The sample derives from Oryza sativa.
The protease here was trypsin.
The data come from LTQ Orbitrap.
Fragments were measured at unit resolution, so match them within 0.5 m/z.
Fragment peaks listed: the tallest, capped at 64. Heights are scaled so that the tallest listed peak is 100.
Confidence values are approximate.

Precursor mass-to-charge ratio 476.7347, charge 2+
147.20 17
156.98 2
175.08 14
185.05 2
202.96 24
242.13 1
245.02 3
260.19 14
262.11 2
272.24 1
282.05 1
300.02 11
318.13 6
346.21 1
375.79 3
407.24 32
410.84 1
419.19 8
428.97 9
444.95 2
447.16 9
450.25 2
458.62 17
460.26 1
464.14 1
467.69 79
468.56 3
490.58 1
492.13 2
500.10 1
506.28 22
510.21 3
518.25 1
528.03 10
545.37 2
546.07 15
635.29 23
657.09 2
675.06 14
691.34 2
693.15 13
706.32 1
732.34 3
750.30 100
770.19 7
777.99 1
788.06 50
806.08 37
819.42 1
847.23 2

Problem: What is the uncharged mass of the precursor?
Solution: Take the m/z, subtract 1.00728, multiply what remains by 2, and you get 951.455 Da.

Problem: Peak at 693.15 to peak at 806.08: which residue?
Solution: The spacing of 112.93 matches leucine or isoleucine (L/I), whose residue mass is 113.08.

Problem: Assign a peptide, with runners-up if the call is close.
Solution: DSDEVFIK
Match confidence: 99%

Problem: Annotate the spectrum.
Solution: y1 147.20, a2 175.08, b2-18 185.05, b2 202.96, y2 260.19, b3-18 300.02, y6(2+) 375.79, y3 407.24, b4-18 428.97, b4 447.16, parent-18(2+) 467.69, y4 506.28, b5-18 528.03, b5 546.07, y5 635.29, b6-18 675.06, b6 693.15, y6-18 732.34, y6 750.30, b7 806.08

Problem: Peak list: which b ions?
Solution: b2, b4, b5, b6 and b7.

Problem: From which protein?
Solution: Nuclear RNA binding protein (Os01g0603000, A2ZV55), residues 285 to 292.

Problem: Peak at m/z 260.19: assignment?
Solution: The annotation at m/z 260.19 is y2, which stands for the last 2 residues (IK), charge 1+.

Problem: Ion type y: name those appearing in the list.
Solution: y1, y2, y3, y4, y5 and y6.